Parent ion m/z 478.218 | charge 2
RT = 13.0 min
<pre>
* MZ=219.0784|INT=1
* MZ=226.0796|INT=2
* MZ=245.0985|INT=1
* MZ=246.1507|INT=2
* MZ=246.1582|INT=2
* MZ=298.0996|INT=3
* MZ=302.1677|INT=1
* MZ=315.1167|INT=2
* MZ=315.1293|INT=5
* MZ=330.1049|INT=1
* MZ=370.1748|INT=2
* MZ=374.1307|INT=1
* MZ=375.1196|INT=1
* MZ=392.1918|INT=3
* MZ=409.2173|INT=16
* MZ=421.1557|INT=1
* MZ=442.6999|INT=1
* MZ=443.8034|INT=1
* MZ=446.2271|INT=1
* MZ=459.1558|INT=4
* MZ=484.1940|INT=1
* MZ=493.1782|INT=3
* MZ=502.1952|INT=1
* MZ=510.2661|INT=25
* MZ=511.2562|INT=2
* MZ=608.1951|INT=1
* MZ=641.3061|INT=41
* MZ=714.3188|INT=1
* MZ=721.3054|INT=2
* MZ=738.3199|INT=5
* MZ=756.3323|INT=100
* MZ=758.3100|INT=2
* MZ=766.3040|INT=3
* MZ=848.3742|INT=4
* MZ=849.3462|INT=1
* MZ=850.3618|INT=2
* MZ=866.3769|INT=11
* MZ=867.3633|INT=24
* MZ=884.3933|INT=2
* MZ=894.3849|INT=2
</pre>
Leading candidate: AQDMTYAR 99%
Mods: none; Elemental formula: C39H62N12O14S; Theoretical neutral mass: 954.4229 Da; Matched intensity: 83%; From protein: Tryptophan 2,3-dioxygenase (kynA, Q9A4E8); Protein positions: 2-9; Species: Caulobacter vibrioides; Precursor neutral mass: 954.421 Da; Stretches of unproven order: A7-R8
Fragment annotation: 246.1582 (y2) | 298.0996 (b3-17) | 315.1293 (b3) | 392.1918 (y3-17) | 409.2173 (y3) | 442.6999 (y7^2) | 510.2661 (y4) | 641.3061 (y5) | 738.3199 (y6-18) | 756.3323 (y6) | 866.3769 (y7-18) | 867.3633 (y7-17) | 884.3933 (y7)

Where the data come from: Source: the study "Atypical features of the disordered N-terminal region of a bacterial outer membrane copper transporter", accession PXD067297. organism=Caulobacter vibrioides NA1000. Recorded for this sample: strain: NA1000; medium: PYE. The sample was digested using trypsin. The instrument in this experiment was timsTOF Pro.